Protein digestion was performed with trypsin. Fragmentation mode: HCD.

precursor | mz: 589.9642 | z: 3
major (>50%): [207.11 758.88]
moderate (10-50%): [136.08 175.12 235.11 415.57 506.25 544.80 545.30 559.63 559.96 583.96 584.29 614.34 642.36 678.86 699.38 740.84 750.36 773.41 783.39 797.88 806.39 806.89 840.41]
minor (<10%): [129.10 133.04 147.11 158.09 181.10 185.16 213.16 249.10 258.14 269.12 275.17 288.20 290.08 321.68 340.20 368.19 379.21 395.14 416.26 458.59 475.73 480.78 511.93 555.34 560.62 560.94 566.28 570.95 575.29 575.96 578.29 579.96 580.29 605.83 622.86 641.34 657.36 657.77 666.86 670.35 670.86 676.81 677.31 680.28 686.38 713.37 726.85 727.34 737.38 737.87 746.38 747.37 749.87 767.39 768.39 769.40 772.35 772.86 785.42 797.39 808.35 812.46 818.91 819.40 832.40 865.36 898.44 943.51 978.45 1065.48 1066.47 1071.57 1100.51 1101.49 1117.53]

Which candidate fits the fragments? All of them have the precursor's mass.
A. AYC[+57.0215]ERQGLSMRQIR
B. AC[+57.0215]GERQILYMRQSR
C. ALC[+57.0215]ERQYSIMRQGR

A, sequence AYC[+57.0215]ERQGLSMRQIR. b and y ions that find a matching peak: 15 for A, 3 for B and 2 for C.

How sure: 99%
Matched peaks: 175.12 (y1 +R), 288.20 (y2 +I), 480.78 (y8++), 544.80 (y9++ +Q), 622.86 (y10++ +R), 458.59 (y11+++ +E), 767.39 (y12++ +C[+57.0215]), 511.93 (y12+++), 566.28 (y13+++ +Y), 235.11 (b2 +AY), 395.14 (b3 +C[+57.0215]), 680.28 (b5 +ER), 865.36 (b7 +QG), 978.45 (b8 +L), 1065.48 (b9 +S), 676.81 (b11++ +MR), 740.84 (b12++ +Q), 797.39 (b13++ +I), 158.09 (y1-NH3), 555.34 (y4-NH3), 686.38 (y5-NH3), 773.41 (y6-NH3), 943.51 (y8-NH3), 1071.57 (y9-NH3), 614.34 (y10-NH3++), 678.86 (y11-NH3++), 758.88 (y12-NH3++), 840.41 (y13-NH3++), 207.11 (a2), 583.96 (parent-H2O+++), 584.29 (parent-NH3+++), 258.14 (int GLS), 290.08 (int C[+57.0215]E), 133.04 (imm. C(cam)), 136.08 (imm. Y), 677.31 (b11++ M+1), 797.88 (b13++ M+1)